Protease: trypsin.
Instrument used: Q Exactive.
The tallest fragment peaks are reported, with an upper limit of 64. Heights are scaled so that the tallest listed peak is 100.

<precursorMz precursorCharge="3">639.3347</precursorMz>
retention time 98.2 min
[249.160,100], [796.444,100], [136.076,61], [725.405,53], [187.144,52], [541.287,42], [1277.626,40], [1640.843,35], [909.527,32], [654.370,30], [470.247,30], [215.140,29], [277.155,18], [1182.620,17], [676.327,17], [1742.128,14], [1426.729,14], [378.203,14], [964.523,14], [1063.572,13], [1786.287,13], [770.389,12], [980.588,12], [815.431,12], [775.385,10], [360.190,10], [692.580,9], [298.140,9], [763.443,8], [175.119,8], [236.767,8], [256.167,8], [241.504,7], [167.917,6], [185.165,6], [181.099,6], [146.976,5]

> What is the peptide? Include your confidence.
YITIENSDALAALAGHTR
ID confidence: very high, 99%
Lower-ranked matches: none

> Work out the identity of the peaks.
a2+: 249.160
y8+: 796.444
Y immonium: 136.076
y7+: 725.405
IT-CO internal: 187.144
y5+: 541.287
b16+: 1640.843
y9+: 909.527
y6+: 654.370
y4+: 470.247
IT internal: 215.140
b2+: 277.155
y12+: 1182.620
b3+: 378.203
b3-H2O+: 360.190
y1+: 175.119
ALA internal: 256.167

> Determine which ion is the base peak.
Peak at m/z 249.160, assigned a2+: the first 2 residues (YI), charge 1+, minus CO.

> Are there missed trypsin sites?
No, none.

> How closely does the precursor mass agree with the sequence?
m/z (calc) = 639.3339; error = +1.2 ppm.

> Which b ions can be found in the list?
b2, b3 and b16.